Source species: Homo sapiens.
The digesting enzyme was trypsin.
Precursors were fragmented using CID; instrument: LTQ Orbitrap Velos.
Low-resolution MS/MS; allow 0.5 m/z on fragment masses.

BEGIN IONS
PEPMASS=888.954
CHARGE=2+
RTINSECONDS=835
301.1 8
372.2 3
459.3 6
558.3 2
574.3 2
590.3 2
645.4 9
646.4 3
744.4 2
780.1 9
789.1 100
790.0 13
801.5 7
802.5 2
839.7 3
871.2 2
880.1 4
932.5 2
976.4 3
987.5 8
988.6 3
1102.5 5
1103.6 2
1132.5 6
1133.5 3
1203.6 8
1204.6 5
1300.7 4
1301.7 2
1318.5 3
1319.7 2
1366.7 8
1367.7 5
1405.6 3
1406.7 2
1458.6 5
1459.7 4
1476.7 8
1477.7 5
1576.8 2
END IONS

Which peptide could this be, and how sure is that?
VTPIYTDGEGVSVSAPGK 0.99

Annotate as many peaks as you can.
y3 = 301.1; y4 = 372.2; y5 = 459.3; y6 = 558.3; b5 = 574.3; y7 = 645.4; y7 iso1 = 646.4; y8 = 744.4; y16-H2O 2+ = 780.1; y16 2+ = 789.1; y9 = 801.5; y9 iso1 = 802.5; y17 2+ = 839.7; parent-H2O 2+ = 880.1; b9 = 976.4; y11 = 987.5; y11 iso1 = 988.6; y12 = 1102.5; y12 iso1 = 1103.6; b11 = 1132.5; b11 iso1 = 1133.5; y13 = 1203.6; y13 iso1 = 1204.6; b13-H2O = 1300.7; b13-H2O iso1 = 1301.7; b13 = 1318.5; b13 iso1 = 1319.7; y14 = 1366.7; y14 iso1 = 1367.7; b14 = 1405.6; b14 iso1 = 1406.7; b15-H2O = 1458.6; b15 = 1476.7; b15 iso1 = 1477.7; y16 = 1576.8

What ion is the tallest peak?
m/z 789.1 = y16 2+; the last 16 residues (PIYTDGEGVSVSAPGK), charge 2+.

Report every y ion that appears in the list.
y3, y4, y5, y6, y7, y8, y9, y11, y12, y13, y14, y16 and y17.

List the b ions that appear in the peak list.
b5, b9, b11, b13, b14 and b15.

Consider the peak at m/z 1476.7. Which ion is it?
It is b15 at m/z 1476.7: the first 15 residues (VTPIYTDGEGVSVSA), charge 1+.